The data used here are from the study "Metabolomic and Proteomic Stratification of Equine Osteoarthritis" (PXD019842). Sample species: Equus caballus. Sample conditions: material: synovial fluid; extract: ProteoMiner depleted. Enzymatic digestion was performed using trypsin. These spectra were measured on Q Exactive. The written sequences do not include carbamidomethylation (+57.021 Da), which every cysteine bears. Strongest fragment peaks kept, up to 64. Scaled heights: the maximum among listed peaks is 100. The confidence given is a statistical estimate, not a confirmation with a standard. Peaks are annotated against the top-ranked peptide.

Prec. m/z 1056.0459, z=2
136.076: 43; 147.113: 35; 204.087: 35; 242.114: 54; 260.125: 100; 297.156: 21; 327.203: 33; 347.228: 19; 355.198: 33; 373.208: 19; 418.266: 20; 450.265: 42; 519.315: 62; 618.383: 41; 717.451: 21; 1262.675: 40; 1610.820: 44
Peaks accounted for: y1 at 147.113 | y3 at 347.228 | y4 at 418.266 | y5 at 519.315 | y6 at 618.383 | y7 at 717.451 | y12 at 1262.675 | y15 at 1610.820 | b3 at 260.125 | b4 at 373.208 | b3-H2O at 242.114 | b4-H2O at 355.198 | int. NLV at 327.203
Top candidate: TGTLQSNFCASNLVVTATVK - 99%
Mass error: +2.1 ppm; Matched intensity: 79%; Cleavages seen: 10 of 19; Taxon: Equus caballus; Precursor neutral mass: 2110.077 Da